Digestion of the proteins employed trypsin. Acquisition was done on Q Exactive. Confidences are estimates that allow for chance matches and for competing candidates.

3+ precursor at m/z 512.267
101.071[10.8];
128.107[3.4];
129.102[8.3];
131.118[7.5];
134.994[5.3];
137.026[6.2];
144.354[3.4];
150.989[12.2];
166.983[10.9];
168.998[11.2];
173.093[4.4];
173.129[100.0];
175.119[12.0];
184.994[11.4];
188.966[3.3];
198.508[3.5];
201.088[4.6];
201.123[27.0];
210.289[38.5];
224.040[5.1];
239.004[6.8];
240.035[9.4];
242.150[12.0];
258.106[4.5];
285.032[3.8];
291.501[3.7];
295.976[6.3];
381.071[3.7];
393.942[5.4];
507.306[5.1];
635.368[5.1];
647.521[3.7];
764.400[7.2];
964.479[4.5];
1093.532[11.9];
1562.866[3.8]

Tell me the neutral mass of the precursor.
1533.779 Da. Working: subtract the proton mass 1.00728 from the m/z, then multiply by 3.

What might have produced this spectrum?
TVIQEAEEQGFKR (99%)

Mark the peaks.
101.071 -> Imm-Q, 173.093 -> internal EA-CO, 173.129 -> a2, 175.119 -> y1, 201.088 -> internal EA, 201.123 -> b2, 242.150 -> internal IQ, 258.106 -> internal QE, 507.306 -> y4, 635.368 -> y5, 764.400 -> y6, 964.479 -> y8, 1093.532 -> y9

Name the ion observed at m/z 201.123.
You are looking at b2 at m/z 201.123, which corresponds to the first 2 residues (TV), charge 1+.